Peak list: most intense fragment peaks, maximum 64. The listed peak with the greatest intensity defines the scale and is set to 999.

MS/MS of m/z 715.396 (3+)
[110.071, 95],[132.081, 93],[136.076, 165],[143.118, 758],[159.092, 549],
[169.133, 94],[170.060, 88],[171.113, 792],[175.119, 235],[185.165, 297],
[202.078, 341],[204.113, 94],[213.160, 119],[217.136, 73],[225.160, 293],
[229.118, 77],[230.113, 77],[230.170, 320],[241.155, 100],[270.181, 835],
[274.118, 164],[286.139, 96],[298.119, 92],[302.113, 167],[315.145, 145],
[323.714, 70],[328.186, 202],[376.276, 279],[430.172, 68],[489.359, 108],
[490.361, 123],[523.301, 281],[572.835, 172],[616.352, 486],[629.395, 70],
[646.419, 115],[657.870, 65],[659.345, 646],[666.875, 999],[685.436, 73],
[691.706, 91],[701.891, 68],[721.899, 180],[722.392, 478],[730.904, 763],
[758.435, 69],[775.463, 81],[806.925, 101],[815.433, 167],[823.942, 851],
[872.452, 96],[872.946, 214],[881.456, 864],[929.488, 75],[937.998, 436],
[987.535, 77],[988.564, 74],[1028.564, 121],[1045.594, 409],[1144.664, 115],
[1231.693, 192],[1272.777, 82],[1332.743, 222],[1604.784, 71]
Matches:
1. GLVIDWQTSVGNVENK(+229.16)R (prob. 99%)
Theoretical neutral mass: 2143.1589 Da
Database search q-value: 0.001
Protein match: OmpA family protein (EU348_11990, A0A411DNB2)
Precursor neutral mass: 2143.166 Da
Order not shown by the fragments: G1-L2, N12-V13, N15-K16
Peak labels: 143.12 (a2), 159.09 (immonium W), 171.11 (b2), 175.12 (y1), 185.17 (internal LV-CO), 213.16 (internal LV), 229.12 (internal ID), 230.11 (internal QT), 230.17 (intact tag), 270.18 (b3), 274.12 (internal DW-CO), 302.11 (internal DW), 315.15 (internal WQ), 323.71 (y3++), 328.19 (internal VID), 430.17 (internal DWQ), 523.30 (y7++), 572.84 (y8++), 616.35 (y9++), 629.40 (y3-NH3), 646.42 (y3), 657.87 (y10-H2O++), 666.88 (y10++), 721.90 (y11-H2O++), 722.39 (y11-NH3++), 730.90 (y11++), 758.44 (y4-NH3), 775.46 (y4), 815.43 (y12-NH3++), 823.94 (y12++), 872.45 (y13-H2O++), 872.95 (y13-NH3++), 881.46 (y13++), 929.49 (y14-NH3++), 938.00 (y14++), 987.54 (y15++), 988.56 (y6), 1028.56 (y7-NH3), 1045.59 (y7), 1144.66 (y8), 1231.69 (y9), 1332.74 (y10)

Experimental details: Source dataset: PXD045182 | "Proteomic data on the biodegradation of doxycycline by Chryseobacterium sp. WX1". Sample source (organism): Chryseobacterium sp. P567. Sample conditions: strain: WX1; material: cells; time: 24 h; medium: doxycycline degradation medium. Proteolysis: trypsin. Mass spectrometer Orbitrap Exploris 480, fragmentation HCD.